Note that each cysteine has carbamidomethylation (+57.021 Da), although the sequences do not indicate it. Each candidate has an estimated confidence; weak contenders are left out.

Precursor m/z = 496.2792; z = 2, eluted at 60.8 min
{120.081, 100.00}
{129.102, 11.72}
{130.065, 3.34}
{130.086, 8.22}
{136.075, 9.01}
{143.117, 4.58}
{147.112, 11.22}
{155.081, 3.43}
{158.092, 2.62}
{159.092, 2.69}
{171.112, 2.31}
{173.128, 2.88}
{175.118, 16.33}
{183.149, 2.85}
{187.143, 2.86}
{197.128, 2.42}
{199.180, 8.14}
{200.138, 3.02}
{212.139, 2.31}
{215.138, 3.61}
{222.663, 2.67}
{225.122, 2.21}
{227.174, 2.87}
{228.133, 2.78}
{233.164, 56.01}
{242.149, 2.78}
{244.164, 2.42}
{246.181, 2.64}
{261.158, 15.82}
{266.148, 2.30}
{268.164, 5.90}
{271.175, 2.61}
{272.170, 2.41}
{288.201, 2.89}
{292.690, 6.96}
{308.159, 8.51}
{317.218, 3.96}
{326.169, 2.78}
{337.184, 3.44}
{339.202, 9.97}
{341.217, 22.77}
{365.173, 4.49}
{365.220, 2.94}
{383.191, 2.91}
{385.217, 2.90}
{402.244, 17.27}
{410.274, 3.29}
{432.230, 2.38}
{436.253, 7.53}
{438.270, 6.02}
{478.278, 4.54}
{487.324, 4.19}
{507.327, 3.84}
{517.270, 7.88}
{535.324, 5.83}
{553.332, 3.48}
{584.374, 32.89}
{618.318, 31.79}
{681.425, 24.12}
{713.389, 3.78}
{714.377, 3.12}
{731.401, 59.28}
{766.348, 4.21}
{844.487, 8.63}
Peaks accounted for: 120.081 = imm F, 158.092 = y1-NH3, 175.118 = y1, 187.143 = internal LT-CO, 197.128 = internal LT-H2O, 199.180 = internal LL-CO, 200.138 = internal NL-CO, 215.138 = internal LT, 227.174 = internal LL, 228.133 = internal NL, 233.164 = a2, 261.158 = b2, 271.175 = y2-NH3, 288.201 = y2, 385.217 = y3-NH3, 402.244 = y3, 517.270 = y4, 618.318 = y5, 713.389 = y6-H2O, 714.377 = y6-NH3, 731.401 = y6, 844.487 = y7
Rank 1: FLLTDNLR, 99%
Precursor error: -6.0 ppm; Share of listed intensity explained: 58%; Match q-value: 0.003; Order not fixed by the main ion series: none

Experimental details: The sample under study is from Mus musculus. Conditions of this sample: material: male germ cells; fraction: fraction 4. The digestion used trypsin. Acquisition details: instrument Q Exactive HF, fragmentation HCD.